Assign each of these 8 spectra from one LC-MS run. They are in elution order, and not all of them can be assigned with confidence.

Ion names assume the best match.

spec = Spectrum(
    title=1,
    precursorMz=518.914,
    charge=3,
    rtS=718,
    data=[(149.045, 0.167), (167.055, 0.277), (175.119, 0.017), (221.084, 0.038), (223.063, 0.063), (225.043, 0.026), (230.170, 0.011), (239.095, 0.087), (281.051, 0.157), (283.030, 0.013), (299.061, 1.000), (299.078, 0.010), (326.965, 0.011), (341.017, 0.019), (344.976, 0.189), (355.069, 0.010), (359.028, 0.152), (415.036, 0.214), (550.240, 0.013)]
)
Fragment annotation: y(1) (175.119) | y(4) (550.240) | whole tag (230.170)
Possible peptides:
1) [TMT6plex]-N[Deamidated]TGQTC[Carbamidomethyl]IC[Carbamidomethyl]TNR 30%
2) [TMT6plex]-NTGQ[Deamidated]TC[Carbamidomethyl]IC[Carbamidomethyl]TNR 10%
3) none of these 60%

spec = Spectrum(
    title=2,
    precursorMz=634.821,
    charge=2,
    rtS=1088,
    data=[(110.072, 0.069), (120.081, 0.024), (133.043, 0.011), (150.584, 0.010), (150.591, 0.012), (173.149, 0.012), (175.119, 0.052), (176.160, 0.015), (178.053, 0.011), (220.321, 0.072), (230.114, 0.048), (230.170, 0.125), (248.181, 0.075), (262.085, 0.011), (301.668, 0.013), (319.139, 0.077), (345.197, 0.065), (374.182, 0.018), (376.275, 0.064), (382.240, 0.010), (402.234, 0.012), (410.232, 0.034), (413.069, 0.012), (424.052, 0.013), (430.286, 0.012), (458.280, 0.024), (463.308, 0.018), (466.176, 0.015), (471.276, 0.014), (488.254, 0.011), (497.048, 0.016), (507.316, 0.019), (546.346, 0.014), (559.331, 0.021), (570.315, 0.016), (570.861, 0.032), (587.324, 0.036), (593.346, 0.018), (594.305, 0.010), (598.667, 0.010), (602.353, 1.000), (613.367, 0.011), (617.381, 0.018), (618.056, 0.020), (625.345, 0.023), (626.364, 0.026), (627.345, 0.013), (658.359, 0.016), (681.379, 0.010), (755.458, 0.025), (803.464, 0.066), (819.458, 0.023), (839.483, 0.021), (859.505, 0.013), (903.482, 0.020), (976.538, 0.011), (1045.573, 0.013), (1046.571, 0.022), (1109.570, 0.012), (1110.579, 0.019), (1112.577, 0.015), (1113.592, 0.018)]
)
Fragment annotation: y(1) (376.275) | y(2) (507.316) | y(5) (803.464) | y(5)++ (402.234) | b(3) (319.139) | b(4) (466.176) | y(4)-NH3++ (345.197) | F immonium (120.081) | whole tag (230.170)
Possible peptides:
1) FGNM[Oxidation]PAQMK[TMT6plex] 50%
2) none of these 50%

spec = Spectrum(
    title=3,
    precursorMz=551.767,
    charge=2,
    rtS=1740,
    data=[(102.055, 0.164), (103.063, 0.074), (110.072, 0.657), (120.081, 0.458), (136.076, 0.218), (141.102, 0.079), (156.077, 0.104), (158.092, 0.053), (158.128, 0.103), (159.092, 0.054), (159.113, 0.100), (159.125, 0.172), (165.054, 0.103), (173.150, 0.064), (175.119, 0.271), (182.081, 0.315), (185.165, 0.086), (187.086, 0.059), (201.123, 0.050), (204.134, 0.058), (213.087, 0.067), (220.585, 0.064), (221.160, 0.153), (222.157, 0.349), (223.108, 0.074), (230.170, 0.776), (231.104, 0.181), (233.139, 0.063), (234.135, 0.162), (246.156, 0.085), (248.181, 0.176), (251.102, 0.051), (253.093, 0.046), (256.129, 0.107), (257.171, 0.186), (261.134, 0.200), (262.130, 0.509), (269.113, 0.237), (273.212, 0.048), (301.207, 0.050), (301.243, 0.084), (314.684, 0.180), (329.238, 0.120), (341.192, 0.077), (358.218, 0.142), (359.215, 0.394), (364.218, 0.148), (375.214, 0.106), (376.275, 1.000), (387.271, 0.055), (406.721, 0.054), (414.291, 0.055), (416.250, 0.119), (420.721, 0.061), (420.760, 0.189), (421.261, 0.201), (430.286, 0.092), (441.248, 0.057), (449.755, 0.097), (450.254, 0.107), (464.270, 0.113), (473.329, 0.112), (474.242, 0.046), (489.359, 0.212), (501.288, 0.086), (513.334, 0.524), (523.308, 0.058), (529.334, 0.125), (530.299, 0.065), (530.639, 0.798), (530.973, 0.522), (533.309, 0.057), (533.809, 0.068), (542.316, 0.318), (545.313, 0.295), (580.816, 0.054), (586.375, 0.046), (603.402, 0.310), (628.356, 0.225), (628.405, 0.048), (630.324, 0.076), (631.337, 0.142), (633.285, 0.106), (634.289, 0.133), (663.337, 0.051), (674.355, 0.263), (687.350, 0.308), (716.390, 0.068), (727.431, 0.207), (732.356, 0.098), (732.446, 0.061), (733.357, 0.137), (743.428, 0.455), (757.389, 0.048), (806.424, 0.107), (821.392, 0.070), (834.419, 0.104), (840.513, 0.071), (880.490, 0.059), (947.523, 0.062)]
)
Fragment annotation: y(1) (182.081) | y(2) (269.113) | b(1) (301.207) | b(3) (501.288) | b(4) (630.324) | b(5) (687.350) | b(6) (834.419) | y(2)-H2O (251.102) | a(1) (273.212) | a(6) (806.424) | E immonium (102.055) | F immonium (120.081) | Y immonium (136.076) | whole tag (230.170)
Possible peptides:
1) [TMT6plex]-AAEEGFSY 70%
2) none of these 30%

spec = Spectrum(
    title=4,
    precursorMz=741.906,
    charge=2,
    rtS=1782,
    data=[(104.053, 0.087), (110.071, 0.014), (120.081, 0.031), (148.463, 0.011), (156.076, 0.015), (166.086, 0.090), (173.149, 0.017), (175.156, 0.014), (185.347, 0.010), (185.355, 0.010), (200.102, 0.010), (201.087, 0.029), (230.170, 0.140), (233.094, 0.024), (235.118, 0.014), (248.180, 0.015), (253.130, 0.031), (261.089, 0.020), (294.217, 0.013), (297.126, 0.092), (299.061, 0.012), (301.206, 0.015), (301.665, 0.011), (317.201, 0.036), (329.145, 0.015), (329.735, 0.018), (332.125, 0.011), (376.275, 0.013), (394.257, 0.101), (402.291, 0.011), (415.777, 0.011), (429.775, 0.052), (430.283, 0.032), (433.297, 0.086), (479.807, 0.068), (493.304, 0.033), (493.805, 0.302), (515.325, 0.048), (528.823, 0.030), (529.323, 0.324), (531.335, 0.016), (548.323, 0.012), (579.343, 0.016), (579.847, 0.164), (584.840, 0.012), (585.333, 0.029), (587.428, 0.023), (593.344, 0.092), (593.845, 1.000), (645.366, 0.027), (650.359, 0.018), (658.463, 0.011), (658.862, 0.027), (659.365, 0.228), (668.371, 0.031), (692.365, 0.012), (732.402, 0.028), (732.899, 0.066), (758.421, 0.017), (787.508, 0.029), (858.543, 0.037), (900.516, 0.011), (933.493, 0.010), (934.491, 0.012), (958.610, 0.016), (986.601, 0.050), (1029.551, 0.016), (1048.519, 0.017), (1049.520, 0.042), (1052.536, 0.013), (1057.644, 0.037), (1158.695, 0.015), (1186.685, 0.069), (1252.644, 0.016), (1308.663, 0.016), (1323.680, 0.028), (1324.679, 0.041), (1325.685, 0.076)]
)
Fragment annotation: y(1) (166.086) | y(2) (297.126) | b(1) (587.428) | b(2) (658.463) | b(3) (787.508) | b(4) (858.543) | b(4)++ (429.775) | b(5) (986.601) | b(5)++ (493.805) | b(6) (1057.644) | b(6)++ (529.323) | b(7) (1186.685) | b(7)++ (593.845) | b(8)++ (659.365) | b(7)-H2O++ (584.840) | b(7)-NH3++ (585.333) | b(8)-H2O++ (650.359) | a(5) (958.610) | precursor-H2O++ (732.899) | internal AQ (200.102) | internal AE (201.087) | internal EM-CO (233.094) | internal EM (261.089) | internal EAQ (329.145) | internal AEM (332.125) | M immonium (104.053) | F immonium (120.081) | whole tag (230.170)
Possible peptides:
1) [TMT6plex]-K[TMT6plex]AEAQAEMF 99%

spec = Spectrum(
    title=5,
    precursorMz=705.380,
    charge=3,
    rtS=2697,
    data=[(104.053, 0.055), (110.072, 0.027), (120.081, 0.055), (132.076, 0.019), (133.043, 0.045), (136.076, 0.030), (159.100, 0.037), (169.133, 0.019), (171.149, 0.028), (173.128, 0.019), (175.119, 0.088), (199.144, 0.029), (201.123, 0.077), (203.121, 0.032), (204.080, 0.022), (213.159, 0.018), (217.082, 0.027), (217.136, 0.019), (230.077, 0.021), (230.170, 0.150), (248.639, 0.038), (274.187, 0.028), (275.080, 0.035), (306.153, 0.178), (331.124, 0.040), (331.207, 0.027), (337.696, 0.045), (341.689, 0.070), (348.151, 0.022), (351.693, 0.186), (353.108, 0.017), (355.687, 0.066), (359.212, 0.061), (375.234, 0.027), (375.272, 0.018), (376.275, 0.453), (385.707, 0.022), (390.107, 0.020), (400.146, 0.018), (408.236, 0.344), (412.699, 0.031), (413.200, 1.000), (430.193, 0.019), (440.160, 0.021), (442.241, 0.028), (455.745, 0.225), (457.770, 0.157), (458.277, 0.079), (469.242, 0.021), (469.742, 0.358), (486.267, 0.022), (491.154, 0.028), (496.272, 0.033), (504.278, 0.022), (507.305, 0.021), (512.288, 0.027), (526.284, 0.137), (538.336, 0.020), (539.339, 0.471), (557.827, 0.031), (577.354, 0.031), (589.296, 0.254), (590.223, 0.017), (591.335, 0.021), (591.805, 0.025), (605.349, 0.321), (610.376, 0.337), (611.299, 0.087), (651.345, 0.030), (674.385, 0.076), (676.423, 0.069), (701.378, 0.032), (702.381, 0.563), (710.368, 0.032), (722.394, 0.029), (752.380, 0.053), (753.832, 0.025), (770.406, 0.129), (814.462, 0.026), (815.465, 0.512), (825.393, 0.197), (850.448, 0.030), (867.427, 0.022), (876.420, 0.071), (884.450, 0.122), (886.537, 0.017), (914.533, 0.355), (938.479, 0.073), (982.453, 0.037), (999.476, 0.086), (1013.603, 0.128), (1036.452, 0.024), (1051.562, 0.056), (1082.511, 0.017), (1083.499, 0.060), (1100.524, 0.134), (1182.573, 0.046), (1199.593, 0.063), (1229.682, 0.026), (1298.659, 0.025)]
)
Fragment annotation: y(1) (376.275) | y(2) (539.339) | y(3) (610.376) | y(4) (770.406) | y(4)++ (385.707) | y(5) (884.450) | y(6) (999.476) | y(7) (1100.524) | y(8) (1199.593) | y(9) (1298.659) | b(4) (589.296) | b(5) (702.381) | b(6) (815.465) | b(7) (914.533) | b(8) (1013.603) | b(10) (1229.682) | y(5)-NH3 (867.427) | y(6)-NH3 (982.453) | y(7)-H2O (1082.511) | y(7)-NH3 (1083.499) | y(8)-NH3 (1182.573) | a(5) (674.385) | a(7) (886.537) | internal VV-CO (171.149) | internal VT-CO (173.128) | internal VV (199.144) | internal VT (201.123) | internal LV (213.159) | internal TD (217.082) | internal DN (230.077) | internal NC[Carbamidomethyl] (275.080) | internal TDN (331.124) | internal DNC[Carbamidomethyl] (390.107) | internal VTDN (430.193) | internal TDNC[Carbamidomethyl] (491.154) | M immonium (104.053) | C(cam) immonium (133.043) | Y immonium (136.076) | whole tag (230.170)
Possible peptides:
1) [TMT6plex]-GMGNILVVTDNC[Carbamidomethyl]AYK[TMT6plex] as its M+1 isotope 99%

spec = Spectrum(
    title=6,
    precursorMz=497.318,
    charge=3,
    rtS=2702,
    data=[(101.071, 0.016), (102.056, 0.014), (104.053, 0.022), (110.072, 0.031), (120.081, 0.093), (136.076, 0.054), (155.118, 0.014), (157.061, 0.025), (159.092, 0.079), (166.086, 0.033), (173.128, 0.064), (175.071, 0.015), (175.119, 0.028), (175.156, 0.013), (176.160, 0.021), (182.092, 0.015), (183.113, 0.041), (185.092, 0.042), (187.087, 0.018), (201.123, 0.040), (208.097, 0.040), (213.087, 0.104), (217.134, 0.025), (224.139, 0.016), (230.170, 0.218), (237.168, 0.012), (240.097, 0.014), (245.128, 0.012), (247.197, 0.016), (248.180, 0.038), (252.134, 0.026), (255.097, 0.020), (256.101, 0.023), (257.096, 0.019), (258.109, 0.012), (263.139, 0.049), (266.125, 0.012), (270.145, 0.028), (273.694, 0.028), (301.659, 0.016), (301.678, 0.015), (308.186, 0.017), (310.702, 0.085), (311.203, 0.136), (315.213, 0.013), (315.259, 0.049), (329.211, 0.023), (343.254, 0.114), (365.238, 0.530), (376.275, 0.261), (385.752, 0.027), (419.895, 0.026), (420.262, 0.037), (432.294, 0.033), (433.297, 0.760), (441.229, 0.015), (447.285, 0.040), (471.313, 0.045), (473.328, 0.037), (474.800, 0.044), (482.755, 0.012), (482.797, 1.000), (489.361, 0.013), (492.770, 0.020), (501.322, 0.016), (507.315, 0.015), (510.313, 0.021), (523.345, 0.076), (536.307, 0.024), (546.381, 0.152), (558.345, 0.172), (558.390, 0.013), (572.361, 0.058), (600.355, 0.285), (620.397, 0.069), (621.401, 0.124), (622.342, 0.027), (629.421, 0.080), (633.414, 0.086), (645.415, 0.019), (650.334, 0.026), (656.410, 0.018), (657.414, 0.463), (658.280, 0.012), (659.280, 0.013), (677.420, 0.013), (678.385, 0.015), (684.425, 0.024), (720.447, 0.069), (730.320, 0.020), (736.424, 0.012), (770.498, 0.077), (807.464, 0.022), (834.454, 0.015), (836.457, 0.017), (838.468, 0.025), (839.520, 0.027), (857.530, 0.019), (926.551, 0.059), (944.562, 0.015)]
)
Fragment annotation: y(1) (376.275) | y(2) (433.297) | y(3) (546.381) | y(3)++ (273.694) | y(4) (633.414) | y(5) (720.447) | b(1) (343.254) | b(3) (501.322) | b(4) (558.345) | b(5) (657.414) | b(6) (770.498) | b(7) (857.530) | b(8) (944.562) | b(7)-H2O (839.520) | b(8)-H2O (926.551) | a(1) (315.259) | a(3) (473.328) | a(5) (629.421) | whole tag (230.170)
Possible peptides:
1) [TMT6plex]-ITGGVLSSLGK[TMT6plex] 99%

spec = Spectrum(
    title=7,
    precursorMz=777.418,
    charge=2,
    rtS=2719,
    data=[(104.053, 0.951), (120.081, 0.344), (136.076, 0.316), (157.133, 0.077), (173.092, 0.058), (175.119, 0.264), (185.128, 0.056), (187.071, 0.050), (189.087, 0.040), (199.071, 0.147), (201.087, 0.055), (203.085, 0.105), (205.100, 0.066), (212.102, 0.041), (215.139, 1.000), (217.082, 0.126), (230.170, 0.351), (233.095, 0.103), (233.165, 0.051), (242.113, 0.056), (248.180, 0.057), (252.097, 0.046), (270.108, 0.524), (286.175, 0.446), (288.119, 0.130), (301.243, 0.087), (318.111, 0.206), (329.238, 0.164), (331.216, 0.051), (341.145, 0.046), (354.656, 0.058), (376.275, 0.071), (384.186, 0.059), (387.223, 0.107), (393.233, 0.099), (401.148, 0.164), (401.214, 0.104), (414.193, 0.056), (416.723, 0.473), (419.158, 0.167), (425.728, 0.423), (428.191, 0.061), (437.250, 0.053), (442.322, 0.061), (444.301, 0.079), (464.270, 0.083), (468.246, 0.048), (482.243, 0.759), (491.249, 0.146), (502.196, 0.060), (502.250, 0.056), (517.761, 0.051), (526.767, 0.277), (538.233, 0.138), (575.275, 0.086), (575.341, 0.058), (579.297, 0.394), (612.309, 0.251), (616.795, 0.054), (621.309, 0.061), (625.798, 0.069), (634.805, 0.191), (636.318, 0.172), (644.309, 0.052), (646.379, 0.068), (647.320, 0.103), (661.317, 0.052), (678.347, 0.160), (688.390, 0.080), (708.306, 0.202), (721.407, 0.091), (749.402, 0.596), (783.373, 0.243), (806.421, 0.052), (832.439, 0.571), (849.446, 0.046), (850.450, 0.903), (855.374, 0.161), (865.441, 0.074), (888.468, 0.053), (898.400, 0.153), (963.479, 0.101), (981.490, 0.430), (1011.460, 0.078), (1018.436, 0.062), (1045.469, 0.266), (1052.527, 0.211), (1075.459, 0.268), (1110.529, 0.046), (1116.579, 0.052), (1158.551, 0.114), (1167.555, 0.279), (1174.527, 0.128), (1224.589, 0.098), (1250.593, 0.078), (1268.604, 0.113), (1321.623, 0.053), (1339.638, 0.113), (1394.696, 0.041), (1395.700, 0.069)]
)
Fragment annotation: y(1) (175.119) | y(3) (437.250) | y(7) (865.441) | y(10) (1224.589) | b(1) (329.238) | b(2) (442.322) | b(4) (688.390) | b(6) (888.468) | b(8) (1116.579) | a(1) (301.243) | M immonium (104.053) | Y immonium (136.076) | whole tag (230.170)
Possible peptides:
1) [TMT6plex]-VLMDEAVEYVR as its M+1 isotope 55%
2) none of these 45%

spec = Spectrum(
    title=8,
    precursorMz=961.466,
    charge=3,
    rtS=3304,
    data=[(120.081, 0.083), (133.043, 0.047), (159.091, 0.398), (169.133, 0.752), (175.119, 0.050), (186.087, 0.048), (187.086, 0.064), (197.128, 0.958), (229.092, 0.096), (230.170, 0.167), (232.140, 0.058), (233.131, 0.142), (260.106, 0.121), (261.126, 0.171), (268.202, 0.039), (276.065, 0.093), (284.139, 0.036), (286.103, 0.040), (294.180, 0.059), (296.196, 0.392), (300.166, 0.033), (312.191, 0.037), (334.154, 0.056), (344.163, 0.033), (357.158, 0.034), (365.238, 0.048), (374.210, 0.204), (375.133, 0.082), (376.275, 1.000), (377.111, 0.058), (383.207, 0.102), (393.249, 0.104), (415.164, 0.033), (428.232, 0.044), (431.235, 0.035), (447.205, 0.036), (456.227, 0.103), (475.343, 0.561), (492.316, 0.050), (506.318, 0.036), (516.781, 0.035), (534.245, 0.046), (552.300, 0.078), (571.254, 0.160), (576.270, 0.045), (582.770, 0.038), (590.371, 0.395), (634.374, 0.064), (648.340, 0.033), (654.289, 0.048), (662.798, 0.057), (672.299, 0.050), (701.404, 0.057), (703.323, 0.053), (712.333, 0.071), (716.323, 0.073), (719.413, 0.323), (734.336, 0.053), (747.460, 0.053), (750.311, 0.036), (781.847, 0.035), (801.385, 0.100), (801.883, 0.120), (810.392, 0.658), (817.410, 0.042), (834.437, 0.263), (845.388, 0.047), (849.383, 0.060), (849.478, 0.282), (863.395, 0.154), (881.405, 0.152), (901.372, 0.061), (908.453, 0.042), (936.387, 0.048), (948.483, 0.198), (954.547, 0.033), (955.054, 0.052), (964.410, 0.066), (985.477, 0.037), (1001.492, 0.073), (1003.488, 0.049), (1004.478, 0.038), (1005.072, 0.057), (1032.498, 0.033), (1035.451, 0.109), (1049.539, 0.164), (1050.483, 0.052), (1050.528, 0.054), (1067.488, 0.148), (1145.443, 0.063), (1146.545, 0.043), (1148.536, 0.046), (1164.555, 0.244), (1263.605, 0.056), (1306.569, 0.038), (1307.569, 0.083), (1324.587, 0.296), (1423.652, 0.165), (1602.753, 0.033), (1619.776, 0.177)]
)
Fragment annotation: y(1) (376.275) | y(2) (475.343) | y(3) (590.371) | y(4) (719.413) | y(5) (834.437) | y(6) (948.483) | y(7) (1049.539) | y(9) (1324.587) | y(9)++ (662.798) | y(10) (1423.652) | y(10)++ (712.333) | y(12) (1619.776) | y(12)++ (810.392) | y(14)++ (908.453) | y(15)++ (1001.492) | b(2) (261.126) | b(3) (374.210) | b(5) (576.270) | b(7) (734.336) | b(8) (881.405) | b(9) (1067.488) | b(11) (1263.605) | y(4)-H2O (701.404) | y(5)-NH3 (817.410) | y(7)-NH3 (1032.498) | y(9)-H2O (1306.569) | y(9)-NH3 (1307.569) | y(9)-NH3++ (654.289) | y(10)-H2O++ (703.323) | y(12)-NH3 (1602.753) | y(12)-H2O++ (801.385) | y(12)-NH3++ (801.883) | b(2)-CH4SO (197.128) | b(7)-H2O (716.323) | b(8)-H2O (863.395) | b(9)-CH4SO (1003.488) | a(2) (233.131) | internal VC[Carbamidomethyl] (260.106) | internal C[Carbamidomethyl]D (276.065) | internal WP (284.139) | internal PVP (294.180) | internal VPV (296.196) | internal FW (334.154) | internal VC[Carbamidomethyl]D (375.133) | internal C[Carbamidomethyl]DT (377.111) | internal WPV (383.207) | internal PVPV (393.249) | internal PVVC[Carbamidomethyl] (456.227) | internal PVPVV (492.316) | internal PVVC[Carbamidomethyl]D (571.254) | internal PVVC[Carbamidomethyl]DT (672.299) | F immonium (120.081) | C(cam) immonium (133.043) | W immonium (159.091) | whole tag (230.170)
Possible peptides:
1) M[Oxidation]LLSDGTFWPVPVVC[Carbamidomethyl]DTNDEDVK[TMT6plex] 99%

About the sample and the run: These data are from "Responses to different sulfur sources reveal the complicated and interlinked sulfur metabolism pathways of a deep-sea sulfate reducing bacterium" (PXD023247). Derived from Oceanidesulfovibrio marinus. Experimental condition: run type: fraction series; strain: CS1; material: cells. Digest: trypsin. Setup: Q Exactive Plus, HCD.